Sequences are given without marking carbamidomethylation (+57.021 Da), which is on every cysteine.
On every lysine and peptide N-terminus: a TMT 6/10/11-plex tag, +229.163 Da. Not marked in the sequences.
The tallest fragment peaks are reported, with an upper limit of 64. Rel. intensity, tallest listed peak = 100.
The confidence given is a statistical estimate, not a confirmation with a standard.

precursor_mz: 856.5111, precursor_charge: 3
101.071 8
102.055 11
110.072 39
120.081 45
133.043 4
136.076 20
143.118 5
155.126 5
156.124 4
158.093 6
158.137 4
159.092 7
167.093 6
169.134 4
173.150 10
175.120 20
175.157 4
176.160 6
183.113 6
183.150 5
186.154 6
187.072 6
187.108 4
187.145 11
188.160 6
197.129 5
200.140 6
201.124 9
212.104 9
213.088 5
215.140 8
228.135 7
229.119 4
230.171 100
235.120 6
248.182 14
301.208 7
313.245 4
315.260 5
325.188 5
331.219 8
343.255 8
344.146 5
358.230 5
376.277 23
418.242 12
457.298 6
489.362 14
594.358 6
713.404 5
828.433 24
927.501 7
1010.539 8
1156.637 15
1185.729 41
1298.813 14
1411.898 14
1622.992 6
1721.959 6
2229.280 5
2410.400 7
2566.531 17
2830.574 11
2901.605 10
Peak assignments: 175.120 -> y1 | 418.242 -> y4 | 1156.637 -> y11 | 343.255 -> b1 | 1185.729 -> b6 | 1298.813 -> b7 | 1411.898 -> b8 | 1622.992 -> b10 | 158.093 -> y1-NH3 | 315.260 -> a1 | 101.071 -> immonium Q | 102.055 -> immonium E | 230.171 -> whole tag
Suggested sequence: LLEQKDILPNLVSLDVSGR
How sure: 0.90
Other possibilities: none
Modified residues: only the fixed ones; Calculated monoisotopic mass: 2566.5100 Da; Explained intensity: 36%; Cleavages seen: 7 of 18; Residues whose order the peaks leave open: L2-D6, P9-N10, L11-D15, V16-G18

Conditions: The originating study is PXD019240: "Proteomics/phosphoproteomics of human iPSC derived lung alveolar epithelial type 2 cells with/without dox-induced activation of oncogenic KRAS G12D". Organism(s): Homo sapiens. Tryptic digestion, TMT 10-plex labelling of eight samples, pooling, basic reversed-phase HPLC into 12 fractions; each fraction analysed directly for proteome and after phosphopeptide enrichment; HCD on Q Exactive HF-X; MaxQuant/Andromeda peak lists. Sample conditions: strain: iPSC line with NKX2-1 GFP and SFTPC tdTomato reporters; material: iPSC-derived alveolar epithelial type 2 cells; genotype: doxycycline-inducible KRAS G12D in AAVS1; extract: whole proteome; tmt mix: doxycycline vs vehicle. Enzymatic digestion was performed using trypsin. MS used: Q Exactive HF-X. Fragments with a clear isotope pattern were recalculated as singly charged ions.